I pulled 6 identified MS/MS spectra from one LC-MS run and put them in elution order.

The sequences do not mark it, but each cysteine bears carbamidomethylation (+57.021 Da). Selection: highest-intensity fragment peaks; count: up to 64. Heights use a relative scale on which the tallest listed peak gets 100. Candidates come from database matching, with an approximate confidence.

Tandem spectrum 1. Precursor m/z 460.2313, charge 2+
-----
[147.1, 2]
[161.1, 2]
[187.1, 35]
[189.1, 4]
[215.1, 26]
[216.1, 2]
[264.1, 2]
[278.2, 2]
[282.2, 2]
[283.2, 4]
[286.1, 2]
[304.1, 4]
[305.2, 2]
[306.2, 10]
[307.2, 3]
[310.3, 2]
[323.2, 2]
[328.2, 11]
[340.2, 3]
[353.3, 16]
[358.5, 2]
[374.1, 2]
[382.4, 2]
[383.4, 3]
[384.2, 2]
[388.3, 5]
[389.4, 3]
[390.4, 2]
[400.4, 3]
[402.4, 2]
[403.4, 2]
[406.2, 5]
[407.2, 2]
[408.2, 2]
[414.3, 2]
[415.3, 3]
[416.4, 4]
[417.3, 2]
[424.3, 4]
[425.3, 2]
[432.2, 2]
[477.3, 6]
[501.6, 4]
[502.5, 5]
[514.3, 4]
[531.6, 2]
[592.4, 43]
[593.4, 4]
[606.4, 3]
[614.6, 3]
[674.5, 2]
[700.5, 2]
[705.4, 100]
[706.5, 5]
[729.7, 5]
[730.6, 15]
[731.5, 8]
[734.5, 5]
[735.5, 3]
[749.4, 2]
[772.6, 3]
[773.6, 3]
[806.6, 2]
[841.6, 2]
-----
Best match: DVIDAVCK, very high
Precursor error: -0.0 ppm | Cleavages seen: 5 of 7 | Species: Trypanosoma cruzi
Ion assignments:
-----
[147.1, 2] unknown
[161.1, 2] unknown
[187.1, 35] a2
[189.1, 4] unknown
[215.1, 26] b2
[216.1, 2] unknown
[264.1, 2] unknown
[278.2, 2] unknown
[282.2, 2] unknown
[283.2, 4] unknown
[286.1, 2] unknown
[304.1, 4] unknown
[305.2, 2] unknown
[306.2, 10] unknown
[307.2, 3] y2
[310.3, 2] unknown
[323.2, 2] unknown
[328.2, 11] b3
[340.2, 3] unknown
[353.3, 16] y6^2
[358.5, 2] unknown
[374.1, 2] unknown
[382.4, 2] unknown
[383.4, 3] unknown
[384.2, 2] unknown
[388.3, 5] y3-18
[389.4, 3] unknown
[390.4, 2] unknown
[400.4, 3] unknown
[402.4, 2] unknown
[403.4, 2] unknown
[406.2, 5] y3
[407.2, 2] y3 M+1
[408.2, 2] unknown
[414.3, 2] unknown
[415.3, 3] a4
[416.4, 4] unknown
[417.3, 2] unknown
[424.3, 4] unknown
[425.3, 2] unknown
[432.2, 2] unknown
[477.3, 6] y4
[501.6, 4] unknown
[502.5, 5] unknown
[514.3, 4] b5
[531.6, 2] unknown
[592.4, 43] y5
[593.4, 4] y5 M+1
[606.4, 3] unknown
[614.6, 3] unknown
[674.5, 2] unknown
[700.5, 2] unknown
[705.4, 100] y6
[706.5, 5] y6 M+1
[729.7, 5] unknown
[730.6, 15] unknown
[731.5, 8] unknown
[734.5, 5] unknown
[735.5, 3] unknown
[749.4, 2] unknown
[772.6, 3] unknown
[773.6, 3] unknown
[806.6, 2] unknown
[841.6, 2] unknown
-----

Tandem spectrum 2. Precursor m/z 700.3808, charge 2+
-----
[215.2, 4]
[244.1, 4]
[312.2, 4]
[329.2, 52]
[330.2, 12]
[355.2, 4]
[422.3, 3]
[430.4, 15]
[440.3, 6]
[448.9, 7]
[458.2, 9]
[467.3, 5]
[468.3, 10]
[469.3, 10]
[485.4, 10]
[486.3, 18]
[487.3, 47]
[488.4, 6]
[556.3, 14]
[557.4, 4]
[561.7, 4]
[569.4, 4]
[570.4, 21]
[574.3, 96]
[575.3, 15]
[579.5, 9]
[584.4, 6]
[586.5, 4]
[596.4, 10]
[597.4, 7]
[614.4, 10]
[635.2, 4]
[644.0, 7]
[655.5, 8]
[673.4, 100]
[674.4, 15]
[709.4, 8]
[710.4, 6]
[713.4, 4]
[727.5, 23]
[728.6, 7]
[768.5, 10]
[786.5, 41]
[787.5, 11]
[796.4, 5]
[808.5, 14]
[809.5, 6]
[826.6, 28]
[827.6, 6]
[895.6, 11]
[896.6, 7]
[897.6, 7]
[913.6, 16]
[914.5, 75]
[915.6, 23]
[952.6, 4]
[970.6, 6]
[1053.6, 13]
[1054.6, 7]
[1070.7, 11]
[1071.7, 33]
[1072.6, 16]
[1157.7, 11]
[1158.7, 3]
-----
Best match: LESGVQIVSGTPGR, very high
Precursor error: +0.3 ppm | Cleavages seen: 10 of 13 | Species: Trypanosoma cruzi
Ion assignments:
-----
[215.2, 4] unknown
[244.1, 4] unknown
[312.2, 4] unknown
[329.2, 52] y3
[330.2, 12] b3
[355.2, 4] unknown
[422.3, 3] unknown
[430.4, 15] y4
[440.3, 6] unknown
[448.9, 7] unknown
[458.2, 9] unknown
[467.3, 5] unknown
[468.3, 10] b5-18
[469.3, 10] unknown
[485.4, 10] unknown
[486.3, 18] b5
[487.3, 47] y5
[488.4, 6] y5 M+1
[556.3, 14] y6-18
[557.4, 4] unknown
[561.7, 4] unknown
[569.4, 4] unknown
[570.4, 21] y12-18^2
[574.3, 96] y6
[575.3, 15] y6 M+1
[579.5, 9] y12^2
[584.4, 6] unknown
[586.5, 4] a6
[596.4, 10] b6-18
[597.4, 7] unknown
[614.4, 10] b6
[635.2, 4] unknown
[644.0, 7] y13^2
[655.5, 8] y7-18
[673.4, 100] y7
[674.4, 15] y7 M+1
[709.4, 8] b7-18
[710.4, 6] unknown
[713.4, 4] unknown
[727.5, 23] b7
[728.6, 7] b7 M+1
[768.5, 10] y8-18
[786.5, 41] y8
[787.5, 11] y8 M+1
[796.4, 5] unknown
[808.5, 14] b8-18
[809.5, 6] unknown
[826.6, 28] b8
[827.6, 6] b8 M+1
[895.6, 11] b9-18
[896.6, 7] unknown
[897.6, 7] y9-17
[913.6, 16] b9
[914.5, 75] y9
[915.6, 23] y9 M+1
[952.6, 4] b10-18
[970.6, 6] b10
[1053.6, 13] b11-18 or y11-17
[1054.6, 7] unknown
[1070.7, 11] y11
[1071.7, 33] b11
[1072.6, 16] b11 M+1
[1157.7, 11] y12
[1158.7, 3] y12 M+1
-----

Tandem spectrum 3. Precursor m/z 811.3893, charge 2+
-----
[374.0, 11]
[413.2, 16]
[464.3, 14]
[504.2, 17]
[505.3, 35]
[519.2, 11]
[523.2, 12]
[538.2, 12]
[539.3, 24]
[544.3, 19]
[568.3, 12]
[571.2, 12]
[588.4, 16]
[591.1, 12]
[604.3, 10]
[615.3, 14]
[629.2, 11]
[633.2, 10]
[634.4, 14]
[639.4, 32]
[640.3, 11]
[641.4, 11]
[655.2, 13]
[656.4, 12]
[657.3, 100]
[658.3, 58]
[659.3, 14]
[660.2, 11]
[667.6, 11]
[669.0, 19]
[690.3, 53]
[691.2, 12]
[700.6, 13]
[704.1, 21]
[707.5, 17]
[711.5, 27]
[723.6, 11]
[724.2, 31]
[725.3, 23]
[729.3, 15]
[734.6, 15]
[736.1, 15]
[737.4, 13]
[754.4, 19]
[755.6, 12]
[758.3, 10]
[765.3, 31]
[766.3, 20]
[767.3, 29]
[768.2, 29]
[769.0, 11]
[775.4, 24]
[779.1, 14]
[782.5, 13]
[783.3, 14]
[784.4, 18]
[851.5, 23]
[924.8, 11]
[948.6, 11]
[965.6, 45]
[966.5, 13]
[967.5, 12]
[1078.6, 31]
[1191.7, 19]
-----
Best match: DDTVLLNGGGESSMVK, high
Precursor error: -1.5 ppm | Cleavages seen: 6 of 15
Ion assignments:
-----
[374.0, 11] unknown
[413.2, 16] b4-18
[464.3, 14] y4
[504.2, 17] unknown
[505.3, 35] unknown
[519.2, 11] unknown
[523.2, 12] unknown
[538.2, 12] unknown
[539.3, 24] unknown
[544.3, 19] b5
[568.3, 12] unknown
[571.2, 12] unknown
[588.4, 16] unknown
[591.1, 12] unknown
[604.3, 10] unknown
[615.3, 14] unknown
[629.2, 11] unknown
[633.2, 10] unknown
[634.4, 14] unknown
[639.4, 32] b6-18
[640.3, 11] b6-18 M+1
[641.4, 11] unknown
[655.2, 13] unknown
[656.4, 12] unknown
[657.3, 100] b6
[658.3, 58] unknown
[659.3, 14] unknown
[660.2, 11] unknown
[667.6, 11] unknown
[669.0, 19] unknown
[690.3, 53] unknown
[691.2, 12] unknown
[700.6, 13] unknown
[704.1, 21] unknown
[707.5, 17] unknown
[711.5, 27] unknown
[723.6, 11] unknown
[724.2, 31] unknown
[725.3, 23] unknown
[729.3, 15] unknown
[734.6, 15] unknown
[736.1, 15] unknown
[737.4, 13] y7
[754.4, 19] unknown
[755.6, 12] unknown
[758.3, 10] unknown
[765.3, 31] unknown
[766.3, 20] unknown
[767.3, 29] unknown
[768.2, 29] unknown
[769.0, 11] unknown
[775.4, 24] unknown
[779.1, 14] unknown
[782.5, 13] unknown
[783.3, 14] unknown
[784.4, 18] unknown
[851.5, 23] y9
[924.8, 11] unknown
[948.6, 11] unknown
[965.6, 45] y10
[966.5, 13] y10 M+1
[967.5, 12] unknown
[1078.6, 31] y11
[1191.7, 19] y12
-----

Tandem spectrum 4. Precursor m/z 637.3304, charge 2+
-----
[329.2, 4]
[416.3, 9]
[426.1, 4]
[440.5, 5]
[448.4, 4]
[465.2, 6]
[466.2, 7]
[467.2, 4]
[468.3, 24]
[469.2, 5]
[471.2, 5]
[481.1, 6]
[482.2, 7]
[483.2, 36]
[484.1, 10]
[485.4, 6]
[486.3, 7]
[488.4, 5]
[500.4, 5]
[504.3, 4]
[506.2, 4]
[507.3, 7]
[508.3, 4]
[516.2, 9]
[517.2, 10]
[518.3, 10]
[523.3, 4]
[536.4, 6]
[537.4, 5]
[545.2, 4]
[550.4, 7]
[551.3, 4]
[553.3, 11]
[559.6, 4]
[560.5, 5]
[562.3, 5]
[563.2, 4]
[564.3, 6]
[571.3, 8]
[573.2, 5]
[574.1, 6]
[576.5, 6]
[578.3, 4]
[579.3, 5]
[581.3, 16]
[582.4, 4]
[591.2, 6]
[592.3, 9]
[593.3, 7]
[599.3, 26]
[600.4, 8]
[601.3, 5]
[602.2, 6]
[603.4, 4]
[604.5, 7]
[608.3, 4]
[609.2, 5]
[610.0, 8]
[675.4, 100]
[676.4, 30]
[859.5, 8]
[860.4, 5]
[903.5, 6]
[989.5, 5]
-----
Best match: ELQDIPFANAR, very high
Precursor error: -0.0 ppm | Cleavages seen: 5 of 10 | Species: Trypanosoma cruzi
Ion assignments:
-----
[329.2, 4] unknown
[416.3, 9] unknown
[426.1, 4] unknown
[440.5, 5] unknown
[448.4, 4] unknown
[465.2, 6] unknown
[466.2, 7] unknown
[467.2, 4] unknown
[468.3, 24] b4-18
[469.2, 5] unknown
[471.2, 5] unknown
[481.1, 6] unknown
[482.2, 7] unknown
[483.2, 36] unknown
[484.1, 10] unknown
[485.4, 6] unknown
[486.3, 7] b4
[488.4, 5] unknown
[500.4, 5] unknown
[504.3, 4] unknown
[506.2, 4] unknown
[507.3, 7] unknown
[508.3, 4] unknown
[516.2, 9] y9^2
[517.2, 10] unknown
[518.3, 10] unknown
[523.3, 4] unknown
[536.4, 6] unknown
[537.4, 5] unknown
[545.2, 4] unknown
[550.4, 7] unknown
[551.3, 4] unknown
[553.3, 11] unknown
[559.6, 4] unknown
[560.5, 5] unknown
[562.3, 5] unknown
[563.2, 4] unknown
[564.3, 6] unknown
[571.3, 8] a5
[573.2, 5] unknown
[574.1, 6] unknown
[576.5, 6] unknown
[578.3, 4] y5
[579.3, 5] unknown
[581.3, 16] b5-18
[582.4, 4] unknown
[591.2, 6] unknown
[592.3, 9] unknown
[593.3, 7] unknown
[599.3, 26] b5
[600.4, 8] b5 M+1
[601.3, 5] unknown
[602.2, 6] unknown
[603.4, 4] unknown
[604.5, 7] unknown
[608.3, 4] unknown
[609.2, 5] unknown
[610.0, 8] unknown
[675.4, 100] y6
[676.4, 30] y6 M+1
[859.5, 8] unknown
[860.4, 5] unknown
[903.5, 6] y8
[989.5, 5] unknown
-----

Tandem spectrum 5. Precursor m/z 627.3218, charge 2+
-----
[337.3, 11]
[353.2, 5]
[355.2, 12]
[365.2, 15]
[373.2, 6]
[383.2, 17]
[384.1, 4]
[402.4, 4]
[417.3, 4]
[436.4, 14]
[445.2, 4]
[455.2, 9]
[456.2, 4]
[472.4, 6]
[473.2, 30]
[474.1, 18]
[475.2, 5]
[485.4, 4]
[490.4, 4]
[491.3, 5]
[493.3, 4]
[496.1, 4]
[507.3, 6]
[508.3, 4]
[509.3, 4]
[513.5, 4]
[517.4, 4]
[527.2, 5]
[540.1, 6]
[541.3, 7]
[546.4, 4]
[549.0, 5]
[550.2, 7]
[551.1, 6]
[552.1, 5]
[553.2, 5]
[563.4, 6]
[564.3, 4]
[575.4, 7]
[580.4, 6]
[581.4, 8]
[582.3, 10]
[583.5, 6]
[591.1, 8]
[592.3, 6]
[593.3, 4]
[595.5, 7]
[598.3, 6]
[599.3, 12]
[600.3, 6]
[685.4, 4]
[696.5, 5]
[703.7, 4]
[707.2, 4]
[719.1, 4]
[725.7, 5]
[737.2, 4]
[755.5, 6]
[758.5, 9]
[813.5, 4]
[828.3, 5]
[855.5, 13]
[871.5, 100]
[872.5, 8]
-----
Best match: [Gln->pyro-Glu]-QATVPEEVLER, high
Precursor error: -0.7 ppm | Cleavages seen: 2 of 10 | Species: Trypanosoma cruzi
Ion assignments:
-----
[337.3, 11] unknown
[353.2, 5] unknown
[355.2, 12] a4
[365.2, 15] b4-18
[373.2, 6] unknown
[383.2, 17] b4
[384.1, 4] b4 M+1
[402.4, 4] unknown
[417.3, 4] y3
[436.4, 14] y7^2
[445.2, 4] unknown
[455.2, 9] unknown
[456.2, 4] unknown
[472.4, 6] unknown
[473.2, 30] unknown
[474.1, 18] unknown
[475.2, 5] unknown
[485.4, 4] unknown
[490.4, 4] unknown
[491.3, 5] unknown
[493.3, 4] unknown
[496.1, 4] unknown
[507.3, 6] unknown
[508.3, 4] unknown
[509.3, 4] unknown
[513.5, 4] unknown
[517.4, 4] unknown
[527.2, 5] unknown
[540.1, 6] unknown
[541.3, 7] unknown
[546.4, 4] unknown
[549.0, 5] unknown
[550.2, 7] unknown
[551.1, 6] unknown
[552.1, 5] unknown
[553.2, 5] unknown
[563.4, 6] unknown
[564.3, 4] unknown
[575.4, 7] unknown
[580.4, 6] unknown
[581.4, 8] a6
[582.3, 10] unknown
[583.5, 6] unknown
[591.1, 8] unknown
[592.3, 6] unknown
[593.3, 4] unknown
[595.5, 7] unknown
[598.3, 6] unknown
[599.3, 12] unknown
[600.3, 6] unknown
[685.4, 4] unknown
[696.5, 5] unknown
[703.7, 4] unknown
[707.2, 4] unknown
[719.1, 4] unknown
[725.7, 5] unknown
[737.2, 4] unknown
[755.5, 6] unknown
[758.5, 9] unknown
[813.5, 4] unknown
[828.3, 5] unknown
[855.5, 13] unknown
[871.5, 100] y7
[872.5, 8] y7 M+1
-----

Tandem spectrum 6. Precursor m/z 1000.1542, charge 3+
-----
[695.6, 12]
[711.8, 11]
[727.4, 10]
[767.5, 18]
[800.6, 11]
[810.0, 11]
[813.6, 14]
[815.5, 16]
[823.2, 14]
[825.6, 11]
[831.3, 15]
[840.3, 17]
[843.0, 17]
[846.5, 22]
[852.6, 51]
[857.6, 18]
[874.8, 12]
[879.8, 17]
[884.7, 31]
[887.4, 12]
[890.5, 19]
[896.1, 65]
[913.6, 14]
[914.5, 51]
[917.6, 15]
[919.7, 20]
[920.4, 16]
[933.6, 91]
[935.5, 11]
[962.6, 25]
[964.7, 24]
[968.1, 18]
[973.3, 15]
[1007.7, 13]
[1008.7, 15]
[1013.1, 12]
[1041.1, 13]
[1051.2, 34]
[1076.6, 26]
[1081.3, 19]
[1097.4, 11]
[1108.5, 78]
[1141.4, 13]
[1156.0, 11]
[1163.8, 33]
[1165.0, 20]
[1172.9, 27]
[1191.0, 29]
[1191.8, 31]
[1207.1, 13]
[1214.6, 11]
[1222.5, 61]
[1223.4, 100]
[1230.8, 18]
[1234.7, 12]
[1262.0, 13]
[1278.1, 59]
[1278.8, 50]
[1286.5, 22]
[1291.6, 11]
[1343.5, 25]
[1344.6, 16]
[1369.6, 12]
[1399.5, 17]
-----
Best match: ELALQTQDLCNNIGHHM[Oxidation]GLAAYASIGGK, high
Precursor error: -1.0 ppm | Cleavages seen: 6 of 27 | Species: Trypanosoma cruzi
Ion assignments:
-----
[695.6, 12] y7
[711.8, 11] unknown
[727.4, 10] unknown
[767.5, 18] unknown
[800.6, 11] unknown
[810.0, 11] unknown
[813.6, 14] unknown
[815.5, 16] unknown
[823.2, 14] unknown
[825.6, 11] unknown
[831.3, 15] unknown
[840.3, 17] unknown
[843.0, 17] unknown
[846.5, 22] unknown
[852.6, 51] unknown
[857.6, 18] unknown
[874.8, 12] unknown
[879.8, 17] unknown
[884.7, 31] unknown
[887.4, 12] unknown
[890.5, 19] unknown
[896.1, 65] y25^3
[913.6, 14] unknown
[914.5, 51] unknown
[917.6, 15] unknown
[919.7, 20] unknown
[920.4, 16] unknown
[933.6, 91] unknown
[935.5, 11] unknown
[962.6, 25] unknown
[964.7, 24] unknown
[968.1, 18] unknown
[973.3, 15] unknown
[1007.7, 13] y11
[1008.7, 15] unknown
[1013.1, 12] unknown
[1041.1, 13] unknown
[1051.2, 34] unknown
[1076.6, 26] unknown
[1081.3, 19] unknown
[1097.4, 11] unknown
[1108.5, 78] y21^2
[1141.4, 13] unknown
[1156.0, 11] unknown
[1163.8, 33] unknown
[1165.0, 20] unknown
[1172.9, 27] unknown
[1191.0, 29] unknown
[1191.8, 31] unknown
[1207.1, 13] unknown
[1214.6, 11] unknown
[1222.5, 61] y23^2
[1223.4, 100] unknown
[1230.8, 18] unknown
[1234.7, 12] unknown
[1262.0, 13] unknown
[1278.1, 59] unknown
[1278.8, 50] unknown
[1286.5, 22] b11 or y24^2
[1291.6, 11] y13
[1343.5, 25] unknown
[1344.6, 16] unknown
[1369.6, 12] b25^2 or y26-18^2
[1399.5, 17] unknown
-----

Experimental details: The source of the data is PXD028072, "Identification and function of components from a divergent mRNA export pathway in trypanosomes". Source organism: Trypanosoma cruzi Dm28c. Recorded for this sample: strain: Dm28c; treatment: pull-down bait TceIF4AIII. Protein digestion was performed with trypsin. MS instrument: LTQ Orbitrap XL ETD. Expect fragment mass errors of up to 0.5 m/z.